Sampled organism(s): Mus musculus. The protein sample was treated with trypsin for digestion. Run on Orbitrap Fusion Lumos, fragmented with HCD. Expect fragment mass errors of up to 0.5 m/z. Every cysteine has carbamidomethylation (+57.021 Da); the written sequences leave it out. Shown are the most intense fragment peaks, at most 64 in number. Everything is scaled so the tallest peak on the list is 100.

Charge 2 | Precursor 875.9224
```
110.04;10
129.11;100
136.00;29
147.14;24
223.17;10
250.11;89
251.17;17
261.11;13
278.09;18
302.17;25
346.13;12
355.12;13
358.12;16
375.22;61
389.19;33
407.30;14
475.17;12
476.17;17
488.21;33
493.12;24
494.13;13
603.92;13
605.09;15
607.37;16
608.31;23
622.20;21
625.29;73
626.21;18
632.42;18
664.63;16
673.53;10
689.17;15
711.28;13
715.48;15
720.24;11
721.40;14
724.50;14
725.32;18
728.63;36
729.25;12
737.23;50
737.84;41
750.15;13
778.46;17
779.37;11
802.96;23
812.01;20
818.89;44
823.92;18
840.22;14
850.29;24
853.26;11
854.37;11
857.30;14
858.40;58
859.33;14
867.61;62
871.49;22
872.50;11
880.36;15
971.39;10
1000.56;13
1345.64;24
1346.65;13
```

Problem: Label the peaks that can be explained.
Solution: 147.14 y1 +K; 375.22 y3 +NN; 488.21 y4 +I; 625.29 y5 +H; 724.50 y6 +V; 871.49 y7 +F; 1000.56 y8 +E; 1345.64 y11 +SEE; 673.53 y11^2; 737.23 y12^2 +K; 818.89 y13^2 +Y; 278.09 b2 +NY; 493.12 b4 +KS; 622.20 b5 +E; 880.36 b7 +EE; 632.42 b10^2 +FVH; 802.96 b13^2 +INN; 129.11 y1-H2O; 358.12 y3-NH3; 607.37 y5-H2O; 608.31 y5-NH3; 389.19 b3-NH3; 475.17 b4-H2O; 476.17 b4-NH3; 250.11 a2; 261.11 y2 or b2-NH3; 110.04 immonium H; 136.00 immonium Y; 626.21 y5 isotope; 872.50 y7 isotope; 1346.65 y11 isotope

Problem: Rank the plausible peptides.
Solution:
1. NYKSEEEFVHINNK	almost certain